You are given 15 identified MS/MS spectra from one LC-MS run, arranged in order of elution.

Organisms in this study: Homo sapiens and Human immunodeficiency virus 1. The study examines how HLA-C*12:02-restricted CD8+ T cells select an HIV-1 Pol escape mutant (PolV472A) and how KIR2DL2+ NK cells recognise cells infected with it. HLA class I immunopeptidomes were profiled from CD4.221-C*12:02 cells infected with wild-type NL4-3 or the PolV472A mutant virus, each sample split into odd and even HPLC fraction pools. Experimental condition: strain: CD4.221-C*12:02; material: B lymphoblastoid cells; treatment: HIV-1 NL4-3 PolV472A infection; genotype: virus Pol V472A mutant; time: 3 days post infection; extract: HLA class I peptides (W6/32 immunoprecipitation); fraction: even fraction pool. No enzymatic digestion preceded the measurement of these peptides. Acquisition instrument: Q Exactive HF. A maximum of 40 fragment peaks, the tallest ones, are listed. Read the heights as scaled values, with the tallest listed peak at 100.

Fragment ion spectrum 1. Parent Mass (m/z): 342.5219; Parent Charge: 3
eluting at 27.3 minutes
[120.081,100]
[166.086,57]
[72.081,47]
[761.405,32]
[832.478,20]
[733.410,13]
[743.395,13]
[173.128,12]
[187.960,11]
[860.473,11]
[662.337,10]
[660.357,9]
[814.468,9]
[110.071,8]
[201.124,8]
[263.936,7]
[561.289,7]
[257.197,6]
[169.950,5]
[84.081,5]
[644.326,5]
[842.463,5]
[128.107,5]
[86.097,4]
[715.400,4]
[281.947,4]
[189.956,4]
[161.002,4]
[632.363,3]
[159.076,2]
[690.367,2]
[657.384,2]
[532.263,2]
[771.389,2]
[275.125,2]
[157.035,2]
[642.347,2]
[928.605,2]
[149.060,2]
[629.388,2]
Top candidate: VTKHHSAVF 98%
Bonds covered: 4 of 8
Fragment assignments: [(166.086, "y1"), (201.124, "b2"), (690.367, "b6"), (761.405, "b7"), (860.473, "b8"), (743.395, "b7-H2O"), (842.463, "b8-H2O"), (173.128, "a2"), (733.410, "a7"), (832.478, "a8"), (159.076, "internal SA"), (275.125, "internal HH"), (72.081, "imm(V)"), (84.081, "imm(K-NH3)"), (110.071, "imm(H)"), (120.081, "imm(F)")]

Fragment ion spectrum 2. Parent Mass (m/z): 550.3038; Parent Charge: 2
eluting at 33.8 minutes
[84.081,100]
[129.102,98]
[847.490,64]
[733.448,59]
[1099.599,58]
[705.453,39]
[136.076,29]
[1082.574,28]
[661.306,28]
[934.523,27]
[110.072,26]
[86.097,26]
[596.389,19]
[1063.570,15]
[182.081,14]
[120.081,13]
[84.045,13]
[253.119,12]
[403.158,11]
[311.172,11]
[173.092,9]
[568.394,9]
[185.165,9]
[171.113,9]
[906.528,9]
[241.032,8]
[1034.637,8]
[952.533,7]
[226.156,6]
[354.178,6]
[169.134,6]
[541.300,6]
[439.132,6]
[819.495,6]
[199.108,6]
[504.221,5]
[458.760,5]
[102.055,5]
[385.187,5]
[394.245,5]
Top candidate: VIRQVHNSF 99%
Bonds covered: 4 of 8
Fragment assignments: [(253.119, "y2"), (504.221, "y4"), (596.389, "b5"), (733.448, "b6"), (847.490, "b7"), (934.523, "b8"), (458.760, "b8-H2O^2"), (185.165, "a2"), (568.394, "a5"), (705.453, "a6"), (819.495, "a7"), (906.528, "a8"), (541.300, "precursor-H2O^2"), (1099.599, "precursor"), (84.045, "imm(Q-NH3)"), (86.097, "imm(L/I)"), (110.072, "imm(H)"), (120.081, "imm(F)")]

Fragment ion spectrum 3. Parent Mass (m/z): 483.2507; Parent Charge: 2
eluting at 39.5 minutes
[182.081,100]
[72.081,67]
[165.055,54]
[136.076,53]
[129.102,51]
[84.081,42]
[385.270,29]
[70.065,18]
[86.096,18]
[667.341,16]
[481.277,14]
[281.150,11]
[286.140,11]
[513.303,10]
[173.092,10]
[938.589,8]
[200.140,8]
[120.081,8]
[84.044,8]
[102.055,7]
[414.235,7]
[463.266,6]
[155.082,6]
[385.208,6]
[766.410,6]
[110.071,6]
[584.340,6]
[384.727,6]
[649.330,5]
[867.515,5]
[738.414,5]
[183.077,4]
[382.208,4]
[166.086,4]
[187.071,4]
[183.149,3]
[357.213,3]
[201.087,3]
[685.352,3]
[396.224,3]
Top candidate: EAAKVGEVY 90%
Bonds covered: 3 of 8
Fragment assignments: [(182.081, "y1"), (281.150, "y2"), (201.087, "b2"), (685.352, "b7"), (183.077, "b2-H2O"), (382.208, "b4-H2O"), (481.277, "b5-H2O"), (667.341, "b7-H2O"), (766.410, "b8-H2O"), (102.055, "a1"), (173.092, "a2"), (187.071, "internal GE"), (200.140, "internal AK"), (286.140, "internal VGE"), (385.208, "internal VGEV"), (414.235, "internal KVGE"), (72.081, "imm(V)"), (84.044, "imm(E-H2O)"), (84.081, "imm(K-NH3)"), (136.076, "imm(Y)")]

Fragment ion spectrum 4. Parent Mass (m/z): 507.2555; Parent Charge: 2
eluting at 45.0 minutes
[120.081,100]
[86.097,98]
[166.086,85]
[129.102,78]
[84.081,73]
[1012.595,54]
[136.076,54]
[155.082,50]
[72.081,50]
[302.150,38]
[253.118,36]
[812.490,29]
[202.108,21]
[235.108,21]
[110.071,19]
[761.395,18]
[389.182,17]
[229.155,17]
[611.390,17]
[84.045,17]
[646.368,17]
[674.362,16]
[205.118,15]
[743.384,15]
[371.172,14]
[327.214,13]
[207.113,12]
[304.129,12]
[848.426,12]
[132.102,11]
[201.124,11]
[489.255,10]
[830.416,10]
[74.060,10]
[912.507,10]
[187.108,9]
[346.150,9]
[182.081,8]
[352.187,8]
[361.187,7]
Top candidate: VARPSYSSF 99%
Bonds covered: 4 of 8
Fragment assignments: [(166.086, "y1"), (253.118, "y2"), (327.214, "b3"), (674.362, "b6"), (761.395, "b7"), (848.426, "b8"), (235.108, "y2-H2O"), (743.384, "b7-H2O"), (830.416, "b8-H2O"), (646.368, "a6"), (72.081, "imm(V)"), (120.081, "imm(F)"), (136.076, "imm(Y)")]

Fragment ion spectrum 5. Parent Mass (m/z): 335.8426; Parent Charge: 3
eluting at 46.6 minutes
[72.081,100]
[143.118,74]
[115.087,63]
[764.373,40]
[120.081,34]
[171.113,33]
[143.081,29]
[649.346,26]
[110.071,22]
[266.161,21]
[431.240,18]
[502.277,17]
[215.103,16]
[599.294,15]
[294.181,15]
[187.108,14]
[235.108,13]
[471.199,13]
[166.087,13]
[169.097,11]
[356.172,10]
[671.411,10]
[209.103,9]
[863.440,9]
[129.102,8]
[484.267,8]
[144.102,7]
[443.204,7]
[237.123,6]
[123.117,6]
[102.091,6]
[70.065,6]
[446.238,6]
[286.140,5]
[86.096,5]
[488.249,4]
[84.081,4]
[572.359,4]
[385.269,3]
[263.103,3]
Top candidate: AAVDFAHKF 99%
Bonds covered: 7 of 8
Fragment assignments: [(166.087, "y1"), (294.181, "y2"), (431.240, "y3"), (502.277, "y4"), (649.346, "y5"), (764.373, "y6"), (863.440, "y7"), (143.081, "b2"), (484.267, "y4-H2O"), (115.087, "a2"), (143.118, "internal AV-CO"), (171.113, "internal AV"), (187.108, "internal VD-CO"), (209.103, "internal AH"), (215.103, "internal VD"), (235.108, "internal DF-CO"), (263.103, "internal DF"), (266.161, "internal HK"), (286.140, "internal AVD"), (356.172, "internal FAH"), (471.199, "internal DFAH"), (72.081, "imm(V)"), (84.081, "imm(K-NH3)"), (110.071, "imm(H)"), (120.081, "imm(F)")]

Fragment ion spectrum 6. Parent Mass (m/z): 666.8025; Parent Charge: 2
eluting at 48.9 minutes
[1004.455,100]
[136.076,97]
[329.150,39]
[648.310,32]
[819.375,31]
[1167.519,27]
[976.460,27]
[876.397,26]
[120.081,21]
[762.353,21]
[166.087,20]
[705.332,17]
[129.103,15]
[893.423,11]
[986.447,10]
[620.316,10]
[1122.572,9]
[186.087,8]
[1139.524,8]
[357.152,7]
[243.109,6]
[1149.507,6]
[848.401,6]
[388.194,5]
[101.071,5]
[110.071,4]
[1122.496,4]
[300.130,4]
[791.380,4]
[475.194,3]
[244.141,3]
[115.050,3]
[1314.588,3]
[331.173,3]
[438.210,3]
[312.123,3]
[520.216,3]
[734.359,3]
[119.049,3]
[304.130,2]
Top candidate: RSSGPYGGGGQYF 99%
Bonds covered: 10 of 12
Fragment assignments: [(166.087, "y1"), (329.150, "y2"), (244.141, "b2"), (331.173, "b3"), (388.194, "b4"), (648.310, "b6"), (705.332, "b7"), (762.353, "b8"), (819.375, "b9"), (876.397, "b10"), (1004.455, "b11"), (1167.519, "b12"), (986.447, "b11-H2O"), (1149.507, "b12-H2O"), (620.316, "a6"), (734.359, "a8"), (791.380, "a9"), (848.401, "a10"), (976.460, "a11"), (1139.524, "a12"), (115.050, "internal GG"), (186.087, "internal GQ"), (243.109, "internal GGQ"), (300.130, "internal GGGQ"), (101.071, "imm(Q)"), (120.081, "imm(F)"), (136.076, "imm(Y)")]

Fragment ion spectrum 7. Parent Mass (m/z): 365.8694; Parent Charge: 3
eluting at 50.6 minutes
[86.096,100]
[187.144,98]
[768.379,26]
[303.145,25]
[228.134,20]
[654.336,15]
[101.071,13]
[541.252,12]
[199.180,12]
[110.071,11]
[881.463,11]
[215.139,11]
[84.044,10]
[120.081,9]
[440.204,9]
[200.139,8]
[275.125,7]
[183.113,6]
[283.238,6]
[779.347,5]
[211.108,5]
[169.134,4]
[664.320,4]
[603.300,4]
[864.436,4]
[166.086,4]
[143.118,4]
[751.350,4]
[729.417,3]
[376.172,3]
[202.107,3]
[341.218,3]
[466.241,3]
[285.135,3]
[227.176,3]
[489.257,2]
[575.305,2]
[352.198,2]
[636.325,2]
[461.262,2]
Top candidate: TIINLTHHF 99%
Bonds covered: 7 of 8
Fragment assignments: [(166.086, "y1"), (303.145, "y2"), (440.204, "y3"), (541.252, "y4"), (654.336, "y5"), (768.379, "y6"), (881.463, "y7"), (215.139, "b2"), (285.135, "y2-H2O"), (636.325, "y5-H2O"), (751.350, "y6-NH3"), (864.436, "y7-NH3"), (187.144, "a2"), (199.180, "internal II-CO"), (200.139, "internal IN-CO"), (227.176, "internal II"), (228.134, "internal IN"), (275.125, "internal HH"), (341.218, "internal IIN"), (352.198, "internal LTH"), (376.172, "internal THH"), (466.241, "internal NLTH"), (489.257, "internal LTHH"), (86.096, "imm(L/I)"), (110.071, "imm(H)"), (120.081, "imm(F)")]

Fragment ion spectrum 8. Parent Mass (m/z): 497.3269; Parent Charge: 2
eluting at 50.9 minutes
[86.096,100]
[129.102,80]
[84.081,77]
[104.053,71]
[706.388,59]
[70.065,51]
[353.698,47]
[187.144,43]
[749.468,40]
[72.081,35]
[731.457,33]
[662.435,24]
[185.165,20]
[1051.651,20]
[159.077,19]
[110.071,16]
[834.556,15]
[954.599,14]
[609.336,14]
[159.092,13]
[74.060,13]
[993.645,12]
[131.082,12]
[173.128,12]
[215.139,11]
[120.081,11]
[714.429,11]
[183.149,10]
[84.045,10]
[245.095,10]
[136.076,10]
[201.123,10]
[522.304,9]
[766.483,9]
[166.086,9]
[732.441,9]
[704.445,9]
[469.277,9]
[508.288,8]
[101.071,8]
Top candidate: KVIALHSIL 99%
Bonds covered: 4 of 8
Fragment assignments: [(469.277, "y4"), (766.483, "y7"), (662.435, "b6"), (749.468, "b7"), (731.457, "b7-H2O"), (732.441, "b7-NH3"), (993.645, "precursor"), (72.081, "imm(V)"), (84.081, "imm(K-NH3)"), (86.096, "imm(L/I)"), (110.071, "imm(H)")]

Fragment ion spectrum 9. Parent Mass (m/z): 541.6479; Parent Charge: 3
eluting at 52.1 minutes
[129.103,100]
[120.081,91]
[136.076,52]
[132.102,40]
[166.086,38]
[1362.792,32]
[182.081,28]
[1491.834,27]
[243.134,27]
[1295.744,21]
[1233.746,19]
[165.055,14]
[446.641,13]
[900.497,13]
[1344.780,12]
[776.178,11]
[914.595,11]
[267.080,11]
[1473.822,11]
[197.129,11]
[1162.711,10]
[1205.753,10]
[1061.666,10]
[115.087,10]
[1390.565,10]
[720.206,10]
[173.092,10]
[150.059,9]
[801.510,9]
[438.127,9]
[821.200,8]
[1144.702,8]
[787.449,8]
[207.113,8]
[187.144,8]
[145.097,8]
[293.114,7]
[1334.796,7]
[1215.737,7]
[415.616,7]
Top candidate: AKRFIGKIFTAEEL 99%
Bonds covered: 7 of 13
Fragment assignments: [(132.102, "y1"), (801.510, "b7"), (914.595, "b8"), (1061.666, "b9"), (1162.711, "b10"), (1233.746, "b11"), (1362.792, "b12"), (1491.834, "b13"), (243.134, "y2-H2O"), (1144.702, "b10-H2O"), (1215.737, "b11-H2O"), (1344.780, "b12-H2O"), (1473.822, "b13-H2O"), (1205.753, "a11"), (1334.796, "a12"), (145.097, "internal TA-CO"), (173.092, "internal TA"), (120.081, "imm(F)")]

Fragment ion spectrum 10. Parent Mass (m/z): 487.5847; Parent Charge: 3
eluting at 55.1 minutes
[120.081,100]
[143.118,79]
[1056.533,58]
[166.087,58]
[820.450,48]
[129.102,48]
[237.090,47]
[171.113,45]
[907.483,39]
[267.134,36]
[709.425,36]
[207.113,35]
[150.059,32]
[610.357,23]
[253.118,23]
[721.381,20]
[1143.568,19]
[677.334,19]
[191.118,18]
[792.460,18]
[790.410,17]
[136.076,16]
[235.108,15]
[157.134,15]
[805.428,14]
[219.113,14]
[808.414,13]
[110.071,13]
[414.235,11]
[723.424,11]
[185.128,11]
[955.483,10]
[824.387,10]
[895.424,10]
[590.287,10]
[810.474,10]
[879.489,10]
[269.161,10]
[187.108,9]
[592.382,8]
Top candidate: VAFSPNMKHIVSM 90%
Bonds covered: 5 of 12
Fragment assignments: [(150.059, "y1"), (237.090, "y2"), (1056.533, "y9"), (1143.568, "y10"), (171.113, "b2"), (143.118, "a2"), (721.381, "internal PNMKHI"), (110.071, "imm(H)"), (120.081, "imm(F)")]
Another precursor seems to contribute: VAKPPVMSF, charge 2, m/z 488.27; its peaks: y1 166.087, y2 253.118, b6 592.382, y6 677.334, b7 723.424, y7 805.428

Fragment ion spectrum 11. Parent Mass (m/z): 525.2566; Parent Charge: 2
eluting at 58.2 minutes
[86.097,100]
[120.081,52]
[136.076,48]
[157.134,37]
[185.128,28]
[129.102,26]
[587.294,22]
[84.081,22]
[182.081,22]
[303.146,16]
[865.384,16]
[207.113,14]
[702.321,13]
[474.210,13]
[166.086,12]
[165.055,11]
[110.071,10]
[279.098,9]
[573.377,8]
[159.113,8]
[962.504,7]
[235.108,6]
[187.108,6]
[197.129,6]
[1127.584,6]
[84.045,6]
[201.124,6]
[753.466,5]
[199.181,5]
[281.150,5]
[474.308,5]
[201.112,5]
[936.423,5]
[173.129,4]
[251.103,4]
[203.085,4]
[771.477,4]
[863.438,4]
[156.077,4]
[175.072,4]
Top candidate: LAYDIGNHF 99%
Bonds covered: 7 of 8
Fragment assignments: [(166.086, "y1"), (303.146, "y2"), (474.210, "y4"), (587.294, "y5"), (702.321, "y6"), (865.384, "y7"), (936.423, "y8"), (185.128, "b2"), (157.134, "a2"), (207.113, "internal AY-CO"), (235.108, "internal AY"), (251.103, "internal YD-CO"), (279.098, "internal YD"), (86.097, "imm(L/I)"), (110.071, "imm(H)"), (120.081, "imm(F)"), (136.076, "imm(Y)")]

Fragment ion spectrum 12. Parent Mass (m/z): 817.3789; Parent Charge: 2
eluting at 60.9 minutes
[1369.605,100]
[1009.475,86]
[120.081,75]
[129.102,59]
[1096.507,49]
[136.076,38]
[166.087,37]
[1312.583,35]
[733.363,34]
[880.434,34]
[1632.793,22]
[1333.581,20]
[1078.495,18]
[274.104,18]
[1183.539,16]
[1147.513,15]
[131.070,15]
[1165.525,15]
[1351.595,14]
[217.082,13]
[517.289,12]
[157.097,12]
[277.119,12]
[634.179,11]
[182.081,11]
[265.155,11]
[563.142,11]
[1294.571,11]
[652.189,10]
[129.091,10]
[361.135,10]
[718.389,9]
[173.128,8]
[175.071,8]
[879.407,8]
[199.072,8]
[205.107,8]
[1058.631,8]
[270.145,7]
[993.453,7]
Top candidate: FARAASEFESSEGVF 99%
Bonds covered: 9 of 14
Fragment assignments: [(166.087, "y1"), (265.155, "y2"), (517.289, "b5"), (733.363, "b7"), (880.434, "b8"), (1009.475, "b9"), (1096.507, "b10"), (1183.539, "b11"), (1312.583, "b12"), (1369.605, "b13"), (1078.495, "b10-H2O"), (1165.525, "b11-H2O"), (1294.571, "b12-H2O"), (1351.595, "b13-H2O"), (129.102, "internal GV-CO"), (157.097, "internal GV"), (175.071, "internal SS"), (199.072, "internal SE-H2O"), (217.082, "internal SE"), (274.104, "internal SEG"), (277.119, "internal EF"), (361.135, "internal SSEG"), (120.081, "imm(F)")]

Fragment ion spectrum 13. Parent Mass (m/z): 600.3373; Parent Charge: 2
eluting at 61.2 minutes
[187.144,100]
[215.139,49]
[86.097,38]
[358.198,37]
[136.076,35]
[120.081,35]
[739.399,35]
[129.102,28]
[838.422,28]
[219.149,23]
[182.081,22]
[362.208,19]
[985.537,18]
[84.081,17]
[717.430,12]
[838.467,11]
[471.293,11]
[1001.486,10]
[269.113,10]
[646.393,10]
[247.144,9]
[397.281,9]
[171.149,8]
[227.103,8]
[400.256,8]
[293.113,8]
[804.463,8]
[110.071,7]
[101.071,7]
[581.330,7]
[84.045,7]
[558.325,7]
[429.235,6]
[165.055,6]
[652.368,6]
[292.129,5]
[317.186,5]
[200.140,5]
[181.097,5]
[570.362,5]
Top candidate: TIFVSAKLASY 99%
Bonds covered: 7 of 10
Fragment assignments: [(182.081, "y1"), (269.113, "y2"), (581.330, "y5"), (652.368, "y6"), (739.399, "y7"), (838.467, "y8"), (985.537, "y9"), (215.139, "b2"), (362.208, "b3"), (187.144, "a2"), (200.140, "internal AK"), (219.149, "internal FV-CO"), (247.144, "internal FV"), (400.256, "internal SAKL"), (84.081, "imm(K-NH3)"), (86.097, "imm(L/I)"), (120.081, "imm(F)"), (136.076, "imm(Y)")]

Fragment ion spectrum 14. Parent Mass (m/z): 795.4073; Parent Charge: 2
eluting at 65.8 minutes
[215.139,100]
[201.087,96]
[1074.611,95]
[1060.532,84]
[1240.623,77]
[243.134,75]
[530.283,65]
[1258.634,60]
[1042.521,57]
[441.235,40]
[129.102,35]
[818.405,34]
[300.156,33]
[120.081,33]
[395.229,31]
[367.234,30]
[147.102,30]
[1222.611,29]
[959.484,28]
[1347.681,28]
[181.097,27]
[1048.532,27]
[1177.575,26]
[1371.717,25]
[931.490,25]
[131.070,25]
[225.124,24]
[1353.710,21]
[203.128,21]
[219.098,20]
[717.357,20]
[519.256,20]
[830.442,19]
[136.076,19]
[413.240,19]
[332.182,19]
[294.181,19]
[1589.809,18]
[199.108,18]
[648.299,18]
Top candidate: EIGLEGKGFEPTLEA 99%
Bonds covered: 8 of 14
Fragment assignments: [(219.098, "y2"), (332.182, "y3"), (530.283, "y5"), (1048.532, "y10"), (1177.575, "y11"), (1347.681, "y13"), (243.134, "b2"), (300.156, "b3"), (413.240, "b4"), (931.490, "b9"), (1060.532, "b10"), (1258.634, "b12"), (1371.717, "b13"), (201.087, "y2-H2O"), (225.124, "b2-H2O"), (395.229, "b4-H2O"), (1042.521, "b10-H2O"), (1240.623, "b12-H2O"), (1353.710, "b13-H2O"), (215.139, "a2"), (1589.809, "precursor"), (181.097, "internal PT-H2O"), (199.108, "internal PT"), (441.235, "internal EPTL"), (120.081, "imm(F)")]

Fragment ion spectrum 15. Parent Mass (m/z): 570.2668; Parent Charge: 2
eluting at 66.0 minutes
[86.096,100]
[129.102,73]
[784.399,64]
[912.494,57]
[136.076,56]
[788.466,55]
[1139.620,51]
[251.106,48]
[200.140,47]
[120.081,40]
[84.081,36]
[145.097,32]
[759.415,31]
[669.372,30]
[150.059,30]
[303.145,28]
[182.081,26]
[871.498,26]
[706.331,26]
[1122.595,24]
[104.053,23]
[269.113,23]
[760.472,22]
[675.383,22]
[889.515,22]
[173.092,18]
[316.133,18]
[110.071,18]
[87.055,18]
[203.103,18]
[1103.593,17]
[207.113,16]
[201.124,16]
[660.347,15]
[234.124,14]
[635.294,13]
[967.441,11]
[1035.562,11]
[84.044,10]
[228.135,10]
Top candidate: TANFANFAHF 90%
Bonds covered: 4 of 9
Fragment assignments: [(303.145, "y2"), (635.294, "y5"), (706.331, "y6"), (967.441, "y8"), (173.092, "b2"), (145.097, "a2"), (87.055, "imm(N)"), (110.071, "imm(H)"), (120.081, "imm(F)")]